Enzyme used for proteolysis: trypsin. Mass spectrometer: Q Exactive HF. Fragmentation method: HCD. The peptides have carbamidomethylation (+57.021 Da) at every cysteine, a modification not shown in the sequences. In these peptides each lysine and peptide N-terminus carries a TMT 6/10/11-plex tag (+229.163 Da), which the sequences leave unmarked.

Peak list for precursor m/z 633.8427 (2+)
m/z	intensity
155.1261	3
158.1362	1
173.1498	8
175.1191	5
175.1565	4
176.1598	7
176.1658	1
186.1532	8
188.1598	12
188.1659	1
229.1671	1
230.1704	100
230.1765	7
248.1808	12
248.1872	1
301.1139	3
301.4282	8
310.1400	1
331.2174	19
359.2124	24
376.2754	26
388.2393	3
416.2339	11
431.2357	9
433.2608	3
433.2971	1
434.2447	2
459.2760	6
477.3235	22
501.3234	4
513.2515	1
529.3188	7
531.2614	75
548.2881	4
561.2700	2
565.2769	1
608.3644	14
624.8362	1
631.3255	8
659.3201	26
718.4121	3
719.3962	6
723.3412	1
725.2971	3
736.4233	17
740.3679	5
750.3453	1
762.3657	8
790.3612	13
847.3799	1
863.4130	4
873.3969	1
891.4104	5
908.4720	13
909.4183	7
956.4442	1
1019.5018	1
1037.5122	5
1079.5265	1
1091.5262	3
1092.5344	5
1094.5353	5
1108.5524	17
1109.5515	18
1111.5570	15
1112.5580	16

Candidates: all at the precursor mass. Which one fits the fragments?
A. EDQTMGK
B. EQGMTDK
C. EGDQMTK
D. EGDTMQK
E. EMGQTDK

Answer: C (EGDQMTK). b and y ions with a match: 5 for A, 4 for B, 11 for C, 7 for D and 4 for E.

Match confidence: high
Peak annotations: 230.1704 cleaved tag; 301.1139 GDQ internal; 331.2174 a1; 359.2124 b1; 376.2754 y1; 388.2393 a2; 416.2339 b2; 477.3235 y2; 513.2515 b3-H2O; 531.2614 b3; 608.3644 y3; 624.8362 p-H2O 2+; 631.3255 a4; 659.3201 b4; 718.4121 y4-H2O; 719.3962 y4-NH3; 736.4233 y4; 762.3657 a5; 790.3612 b5; 863.4130 a6; 873.3969 b6-H2O; 891.4104 b6; 908.4720 y6